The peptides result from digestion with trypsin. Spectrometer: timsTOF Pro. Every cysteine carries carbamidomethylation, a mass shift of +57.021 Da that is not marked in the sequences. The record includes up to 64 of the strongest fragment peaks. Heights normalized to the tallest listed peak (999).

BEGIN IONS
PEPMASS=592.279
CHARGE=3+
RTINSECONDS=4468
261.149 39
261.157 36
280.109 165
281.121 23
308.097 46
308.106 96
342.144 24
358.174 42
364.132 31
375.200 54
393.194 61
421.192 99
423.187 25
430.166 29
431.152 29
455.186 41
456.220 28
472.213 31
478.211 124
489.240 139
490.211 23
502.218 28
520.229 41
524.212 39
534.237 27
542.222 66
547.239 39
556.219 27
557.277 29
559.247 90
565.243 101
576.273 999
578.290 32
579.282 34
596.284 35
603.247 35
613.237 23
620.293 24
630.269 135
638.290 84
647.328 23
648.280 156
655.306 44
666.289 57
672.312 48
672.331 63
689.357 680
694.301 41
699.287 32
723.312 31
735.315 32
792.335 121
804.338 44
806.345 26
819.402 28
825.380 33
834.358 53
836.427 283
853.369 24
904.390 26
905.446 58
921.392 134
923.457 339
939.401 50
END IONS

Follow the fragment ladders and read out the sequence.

Converting the precursor at m/z 592.279 (3+) to neutral mass gives 1773.815 Da.

The y series is read from the C-terminus and starts from water plus a proton (19.018):
y2 261.157: +242.139 = a gap, perhaps E + L/I, or K + N
y3 375.200: +114.043 = N
y4 489.240: +114.040 = N
y5 576.273: +87.033 = S
y6 689.357: +113.084 = L/I
y7 836.427: +147.070 = F
y8 923.457: +87.030 = S
Step from the final y ion to the whole peptide (MH+): 851.37 = a stretch that the mass alone does not identify

b series, reading in from the N-terminus, initial value a proton (1.007):
b2 308.106: +307.099 = a gap, perhaps C(+57.02) + F
b3 421.192: +113.086 = L/I
b4 478.211: +57.019 = G
b5 565.243: +87.032 = S
b6 666.289: +101.046 = T
b8 939.401: +273.112 = a gap, perhaps C(+57.02) + L/I, or S + W

b 666.289 plus y 923.457 differs from the neutral mass plus two protons by 186.08 = W

Partial sequence: [307.099]LGSTWSFLSNN[242.139]. Leu and Ile weigh the same, so both are written L.

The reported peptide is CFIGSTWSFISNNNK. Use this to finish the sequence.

C[Carbamidomethyl]F accounts for the 307.099 gap (calc. 307.099).
NK accounts for the 242.139 gap (calc. 242.138).
The peptide's calculated mass is 1773.814 Da.

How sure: high, 99%
Annotated peaks: 261.157: y2 +NK; 375.200: y3 +N; 489.240: y4 +N; 576.273: y5 +S; 689.357: y6 +I; 836.427: y7 +F; 923.457: y8 +S; 308.106: b2 +CF; 421.192: b3 +I; 478.211: b4 +G; 565.243: b5 +S; 666.289: b6 +T; 939.401: b8 +WS; 358.174: y3-NH3; 472.213: y4-NH3; 559.247: y5-NH3; 672.331: y6-NH3; 819.402: y7-NH3; 905.446: y8-H2O; 547.239: b5-H2O; 648.280: b6-H2O; 834.358: b7-H2O; 921.392: b8-H2O; 280.109: a2; 393.194: a3; 430.166: internal SNNN